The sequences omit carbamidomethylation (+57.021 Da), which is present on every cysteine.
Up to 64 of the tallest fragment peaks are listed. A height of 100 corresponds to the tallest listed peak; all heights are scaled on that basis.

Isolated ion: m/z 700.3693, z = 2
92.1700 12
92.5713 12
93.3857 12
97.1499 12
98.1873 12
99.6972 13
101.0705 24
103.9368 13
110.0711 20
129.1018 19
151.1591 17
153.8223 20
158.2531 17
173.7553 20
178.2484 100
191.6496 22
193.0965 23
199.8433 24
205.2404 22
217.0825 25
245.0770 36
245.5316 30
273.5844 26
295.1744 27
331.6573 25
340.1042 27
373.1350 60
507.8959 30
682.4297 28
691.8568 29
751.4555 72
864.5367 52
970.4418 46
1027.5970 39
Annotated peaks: y6+ 751.4555, y7+ 864.5367, y8+ 1027.5970, b2+ 245.0770, b3+ 373.1350, a2+ 217.0825, p-NH3++ 691.8568, immonium Q 101.0705, immonium H 110.0711
ID: DEQYLNHVLLR [90%]
Modified residues: none | Molecular formula: C62H98N18O19 | Calculated monoisotopic mass: 1398.7256 Da | Share of listed intensity explained: 37% | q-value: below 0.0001 | Order not fixed by the main ion series: D1-E2, N6-R11

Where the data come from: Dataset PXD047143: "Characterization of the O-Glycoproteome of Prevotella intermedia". Sample species: Prevotella intermedia ATCC 25611 = DSM 20706. Conditions of this sample: strain: ATCC 25611. Proteins were proteolysed with trypsin. Acquisition instrument: Orbitrap Fusion Lumos.